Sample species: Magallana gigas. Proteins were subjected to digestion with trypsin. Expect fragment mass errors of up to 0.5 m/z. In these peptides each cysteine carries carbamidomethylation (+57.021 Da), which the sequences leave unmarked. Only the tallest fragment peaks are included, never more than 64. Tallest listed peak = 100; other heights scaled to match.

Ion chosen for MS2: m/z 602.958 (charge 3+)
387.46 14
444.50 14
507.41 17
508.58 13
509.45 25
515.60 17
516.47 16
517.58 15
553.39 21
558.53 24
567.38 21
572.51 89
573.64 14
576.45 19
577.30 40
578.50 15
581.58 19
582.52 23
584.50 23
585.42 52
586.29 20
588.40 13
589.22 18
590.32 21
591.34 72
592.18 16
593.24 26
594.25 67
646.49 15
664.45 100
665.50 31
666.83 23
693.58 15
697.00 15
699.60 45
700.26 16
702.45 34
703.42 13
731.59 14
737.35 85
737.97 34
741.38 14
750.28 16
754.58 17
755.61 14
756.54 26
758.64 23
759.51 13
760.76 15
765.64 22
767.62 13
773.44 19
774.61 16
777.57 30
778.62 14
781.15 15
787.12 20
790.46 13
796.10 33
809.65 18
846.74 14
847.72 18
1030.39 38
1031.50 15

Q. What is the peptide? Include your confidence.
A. SEEENLAEQLSETSLK - secure

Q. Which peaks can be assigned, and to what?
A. y5 577.30, y6 664.45, y7 777.57, y10^2 553.39, y14^2 796.10, b5 589.22, b6 702.45, b7 773.44, b9 1030.39, b10^2 572.51, y5 iso1 578.50, y6 iso1 665.50, b6 iso1 703.42, y7 iso1 778.62, b9 iso1 1031.50

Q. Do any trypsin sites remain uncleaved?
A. No, none.

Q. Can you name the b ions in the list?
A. b5, b6, b7, b9 and b10.